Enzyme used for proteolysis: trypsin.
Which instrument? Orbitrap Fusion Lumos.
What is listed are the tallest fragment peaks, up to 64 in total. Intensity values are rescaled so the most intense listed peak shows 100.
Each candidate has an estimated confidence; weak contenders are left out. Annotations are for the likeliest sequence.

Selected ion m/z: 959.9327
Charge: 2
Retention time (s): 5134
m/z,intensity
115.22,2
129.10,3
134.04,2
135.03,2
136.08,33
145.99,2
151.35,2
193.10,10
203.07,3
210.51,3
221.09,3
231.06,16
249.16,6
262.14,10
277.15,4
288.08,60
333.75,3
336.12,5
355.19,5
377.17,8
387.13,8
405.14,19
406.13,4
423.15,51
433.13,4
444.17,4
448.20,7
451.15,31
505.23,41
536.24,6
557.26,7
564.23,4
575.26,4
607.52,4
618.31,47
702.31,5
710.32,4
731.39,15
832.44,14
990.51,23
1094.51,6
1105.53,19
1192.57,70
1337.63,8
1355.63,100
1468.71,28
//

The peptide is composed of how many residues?
18 amino acid residues.

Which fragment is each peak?
129.10: y1-18 | 136.08: immonium Y | 193.10: internal-GY-28 | 203.07: a2 | 221.09: internal-GY | 231.06: b2 | 249.16: internal-YI-28 | 262.14: y2 | 277.15: internal-YI | 288.08: b3 | 336.12: internal-DGY | 377.17: y3 | 423.15: a4 | 433.13: b4-18 | 448.20: y4 | 451.15: b4 | 505.23: y5 | 536.24: a5 | 564.23: b5 | 618.31: y6 | 731.39: y7 | 832.44: y8 | 990.51: y10 | 1105.53: y11 | 1192.57: y12 | 1337.63: y13-18 | 1355.63: y13 | 1468.71: y14

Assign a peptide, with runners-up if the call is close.
DDGYIYSDGTTILGADDK
Certainty: firm, 99%

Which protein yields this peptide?
Peptidase M20 dimerisation domain-containing protein (QU38_09375, A0AA40JNG5), residues 95 to 112 (not unique: other genes encoding it, 5).

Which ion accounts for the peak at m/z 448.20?
Assignment for m/z 448.20: y4, i.e. the last 4 residues (ADDK), charge 1+.

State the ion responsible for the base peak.
m/z 1355.63 = y13; the last 13 residues (YSDGTTILGADDK), charge 1+.

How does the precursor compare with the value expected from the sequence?
The calculated m/z equals 959.9313; accordingly, the error equals +1.5 ppm.